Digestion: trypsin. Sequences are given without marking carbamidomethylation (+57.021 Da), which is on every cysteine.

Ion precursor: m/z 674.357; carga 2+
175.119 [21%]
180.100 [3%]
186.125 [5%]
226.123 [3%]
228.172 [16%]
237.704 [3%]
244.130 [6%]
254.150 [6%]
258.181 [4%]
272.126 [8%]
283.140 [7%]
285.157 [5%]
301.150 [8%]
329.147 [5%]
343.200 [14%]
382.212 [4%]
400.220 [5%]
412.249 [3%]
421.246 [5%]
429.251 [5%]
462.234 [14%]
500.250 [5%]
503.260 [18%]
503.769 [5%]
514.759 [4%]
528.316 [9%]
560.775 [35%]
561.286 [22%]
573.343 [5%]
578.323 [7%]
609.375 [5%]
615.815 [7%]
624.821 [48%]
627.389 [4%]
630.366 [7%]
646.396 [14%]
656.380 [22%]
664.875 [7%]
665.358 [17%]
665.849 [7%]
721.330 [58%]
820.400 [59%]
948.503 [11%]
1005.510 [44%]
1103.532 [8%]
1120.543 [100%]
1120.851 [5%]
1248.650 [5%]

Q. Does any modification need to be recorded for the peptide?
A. No, none to report.

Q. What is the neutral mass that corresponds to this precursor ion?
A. With 1.00728 as the proton mass, (m/z − 1.00728) × 2 = 1346.699 Da.

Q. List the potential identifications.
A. VKDGKVCVSAER, 0.99

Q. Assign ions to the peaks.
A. 1120.543 (y10) | 820.400 (y7) | 721.330 (y6) | 624.821 (y11++) | 1005.510 (y9) | 560.775 (y10++) | 175.119 (y1) | 503.260 (y9++) | 665.358 (precursor-H2O++) | 228.172 (b2) | 462.234 (y4) | 343.200 (b3) | 948.503 (y8) | 528.316 (b5) | 1103.532 (y10-NH3) | 301.150 (KDG internal) | 615.815 (y11-H2O++) | 665.849 (precursor-NH3++) | 244.130 (KD internal) | 609.375 (b6-H2O) | 1248.650 (y11) | 400.220 (b4) | 186.125 (GK internal) | 627.389 (b6) | 382.212 (b4-H2O)